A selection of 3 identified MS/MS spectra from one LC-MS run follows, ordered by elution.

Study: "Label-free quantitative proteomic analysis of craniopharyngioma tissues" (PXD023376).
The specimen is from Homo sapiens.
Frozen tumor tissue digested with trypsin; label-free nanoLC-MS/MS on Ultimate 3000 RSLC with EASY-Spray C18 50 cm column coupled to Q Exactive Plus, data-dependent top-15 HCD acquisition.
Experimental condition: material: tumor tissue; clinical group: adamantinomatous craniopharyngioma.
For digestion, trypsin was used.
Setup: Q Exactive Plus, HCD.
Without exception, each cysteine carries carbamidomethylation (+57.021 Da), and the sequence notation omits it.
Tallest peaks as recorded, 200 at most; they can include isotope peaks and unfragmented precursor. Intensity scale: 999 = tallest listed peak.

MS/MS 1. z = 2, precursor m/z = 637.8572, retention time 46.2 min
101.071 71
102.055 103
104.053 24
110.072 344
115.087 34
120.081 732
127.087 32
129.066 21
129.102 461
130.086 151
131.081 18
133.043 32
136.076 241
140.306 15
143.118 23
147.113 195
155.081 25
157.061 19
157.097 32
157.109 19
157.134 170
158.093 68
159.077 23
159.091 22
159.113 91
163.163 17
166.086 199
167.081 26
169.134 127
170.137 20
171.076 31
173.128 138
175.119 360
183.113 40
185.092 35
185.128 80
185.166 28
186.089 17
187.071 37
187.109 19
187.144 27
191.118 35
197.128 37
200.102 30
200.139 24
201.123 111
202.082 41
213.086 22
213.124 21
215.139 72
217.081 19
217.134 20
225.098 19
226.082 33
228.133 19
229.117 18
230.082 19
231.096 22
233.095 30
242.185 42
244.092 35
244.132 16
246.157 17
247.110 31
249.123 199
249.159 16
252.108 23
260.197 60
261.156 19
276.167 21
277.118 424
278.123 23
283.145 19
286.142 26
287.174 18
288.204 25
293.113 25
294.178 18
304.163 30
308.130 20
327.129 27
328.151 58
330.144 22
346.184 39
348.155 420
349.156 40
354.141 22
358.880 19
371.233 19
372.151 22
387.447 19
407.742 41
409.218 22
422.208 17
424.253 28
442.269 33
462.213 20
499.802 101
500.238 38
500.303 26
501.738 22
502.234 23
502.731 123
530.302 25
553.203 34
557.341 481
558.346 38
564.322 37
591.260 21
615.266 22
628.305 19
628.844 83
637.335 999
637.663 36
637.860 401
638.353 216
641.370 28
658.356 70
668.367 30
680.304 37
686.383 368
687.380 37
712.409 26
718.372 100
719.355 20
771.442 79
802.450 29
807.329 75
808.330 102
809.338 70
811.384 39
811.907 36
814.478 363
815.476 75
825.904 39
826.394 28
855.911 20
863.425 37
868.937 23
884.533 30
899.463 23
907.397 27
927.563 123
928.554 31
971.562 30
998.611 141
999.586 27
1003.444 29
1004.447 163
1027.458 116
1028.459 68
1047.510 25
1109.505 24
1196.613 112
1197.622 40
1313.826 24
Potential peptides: {"FEALKEPLATR": 0.99}
PTMs: none | Elemental formula: C58H95N15O17 | Share of listed intensity explained: 41% | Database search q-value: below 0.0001 | From protein: Spectrin alpha chain, erythrocytic 1 (SPTA1, P02549) | Position in protein: 775-785
Explained peaks:
E immonium 102.055
F immonium 120.081
y1-H2O 157.109
int. AL-CO 157.134
y1-NH3 158.093
y1 175.119
int. AL 185.128
int. LK 242.185
a2 249.123
y2 276.167
b2 277.118
b2 isotope 278.123
b3-H2O 330.144
b3 348.155
b3 isotope 349.156
y7^2 407.742
int. EALK 442.269
y9^2 499.802
y9^2 isotope 500.303
y5 557.341
y5 isotope 558.346
y10^2 564.322
p^2 637.860
y6-H2O 668.367
y6 686.383
y6 isotope 687.380
b6 718.372
y7 814.478
y7 isotope 815.476
y8 927.563

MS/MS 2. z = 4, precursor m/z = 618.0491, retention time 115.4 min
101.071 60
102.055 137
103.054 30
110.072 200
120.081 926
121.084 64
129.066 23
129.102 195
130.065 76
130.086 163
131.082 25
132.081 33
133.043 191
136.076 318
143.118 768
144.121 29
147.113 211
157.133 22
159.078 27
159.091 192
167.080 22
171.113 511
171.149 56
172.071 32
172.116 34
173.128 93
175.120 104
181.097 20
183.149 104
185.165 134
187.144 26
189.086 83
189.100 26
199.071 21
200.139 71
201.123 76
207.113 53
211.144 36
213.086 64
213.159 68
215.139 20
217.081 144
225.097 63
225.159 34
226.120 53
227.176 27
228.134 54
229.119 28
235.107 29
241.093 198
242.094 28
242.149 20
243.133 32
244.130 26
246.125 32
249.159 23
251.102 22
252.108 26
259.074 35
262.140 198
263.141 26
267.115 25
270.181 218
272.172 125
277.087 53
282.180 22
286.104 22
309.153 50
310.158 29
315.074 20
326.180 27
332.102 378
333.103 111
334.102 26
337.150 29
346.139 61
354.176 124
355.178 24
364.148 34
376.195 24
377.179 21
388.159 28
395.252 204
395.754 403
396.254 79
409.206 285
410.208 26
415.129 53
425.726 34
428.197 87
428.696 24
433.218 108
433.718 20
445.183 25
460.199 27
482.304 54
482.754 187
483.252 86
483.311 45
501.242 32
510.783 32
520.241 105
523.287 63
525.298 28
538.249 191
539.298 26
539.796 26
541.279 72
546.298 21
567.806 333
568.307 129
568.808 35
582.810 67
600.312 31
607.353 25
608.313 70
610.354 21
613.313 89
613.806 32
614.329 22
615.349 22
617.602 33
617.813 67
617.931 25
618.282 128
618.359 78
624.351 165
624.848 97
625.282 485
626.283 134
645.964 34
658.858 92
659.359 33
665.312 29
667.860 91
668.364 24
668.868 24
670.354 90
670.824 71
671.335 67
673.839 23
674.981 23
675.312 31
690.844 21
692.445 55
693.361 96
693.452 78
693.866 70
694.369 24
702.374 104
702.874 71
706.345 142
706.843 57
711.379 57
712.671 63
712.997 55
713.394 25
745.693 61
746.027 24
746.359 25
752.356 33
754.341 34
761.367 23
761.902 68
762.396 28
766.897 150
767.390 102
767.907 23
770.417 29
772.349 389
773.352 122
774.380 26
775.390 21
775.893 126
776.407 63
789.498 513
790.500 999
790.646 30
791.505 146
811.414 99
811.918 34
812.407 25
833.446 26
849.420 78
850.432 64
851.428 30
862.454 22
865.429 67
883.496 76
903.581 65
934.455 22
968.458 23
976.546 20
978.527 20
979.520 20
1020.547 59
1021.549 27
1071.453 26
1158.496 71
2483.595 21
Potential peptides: {"AVVLSHYIHNLSSEM[+15.9949]FSEFDK": 0.99}
PTMs: oxidation on M15 | Elemental formula: C111H165N27O35S | Share of listed intensity explained: 51% | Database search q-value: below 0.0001 | From protein: Prolactin (PRL, P01236) | Position in protein: 50-70
Explained peaks:
E immonium 102.055
H immonium 110.072
F immonium 120.081
F immonium isotope 121.084
y1-H2O 129.102
y1-NH3 130.086
Y immonium 136.076
a2 143.118
a2 isotope 144.121
y1 147.113
b2 171.113
b2 isotope 172.116
int. LS-CO 173.128
int. VL-CO 185.165
int. SE-CO 189.086
int. SE-H2O 199.071
int. NL-CO 200.139
int. LS 201.123
int. FS-CO 207.113
int. VL 213.159
int. SE 217.081
int. SH 225.097
int. NL 228.134
int. FS 235.107
y2-H2O 244.130
int. HN 252.108
int. EM[+15.9949]-H2O 259.074
y2 262.140
y2 isotope 263.141
b3 270.181
int. EM[+15.9949] 277.087
int. FSE-H2O 346.139
int. FSE 364.148
int. SHY 388.159
y3 409.206
y3 isotope 410.208
y7-CH4SO^2 428.197
y7-CH4SO^2 isotope 428.696
y7^2 460.199
int. LSHY 501.242
b9^2 510.783
y4-H2O 520.241
y4 538.249
b10^2 567.806
b10^2 isotope 568.307
b10^2 2nd isotope 568.808
b6 607.353
b11-H2O^2 615.349
b11^2 624.351
b11^2 isotope 624.848
y5 625.282
y5 isotope 626.283
b12-H2O^2 658.858
b12-H2O^2 isotope 659.359
b12^2 667.860
b12^2 isotope 668.364
b12^2 2nd isotope 668.868
b13-H2O^2 702.374
b13-H2O^2 isotope 702.874
b13^2 711.379
y6-H2O 754.341
b14-H2O^2 766.897
b14-NH3^2 767.390
b7 770.417
y6 772.349
y6 isotope 773.352
b14^2 775.893
b15^2 849.420
b8 883.496
b9 1020.547
b9 isotope 1021.549
y9-CH4SO 1071.453
y10-CH4SO 1158.496

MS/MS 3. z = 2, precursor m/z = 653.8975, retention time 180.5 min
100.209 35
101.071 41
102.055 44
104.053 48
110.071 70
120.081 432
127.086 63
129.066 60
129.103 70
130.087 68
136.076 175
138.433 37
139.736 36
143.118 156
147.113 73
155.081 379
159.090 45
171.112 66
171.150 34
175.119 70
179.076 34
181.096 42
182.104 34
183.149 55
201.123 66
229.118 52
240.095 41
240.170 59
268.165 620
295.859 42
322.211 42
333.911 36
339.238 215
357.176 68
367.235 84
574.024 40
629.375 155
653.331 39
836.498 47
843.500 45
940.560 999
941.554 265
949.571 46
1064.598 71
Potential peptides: {"GPLVPTLPFPLR": 0.99}
PTMs: none | Elemental formula: C64H103N15O14 | Share of listed intensity explained: 60% | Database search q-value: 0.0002 | From protein: Chromobox protein homolog 7 (CBX7, O95931) | Position in protein: 129-140
Explained peaks:
F immonium 120.081
a2 127.086
b2 155.081
y1 175.119
a3 240.170
b3 268.165
a4 339.238
b4 367.235
y5 629.375
y7 843.500
y8 940.560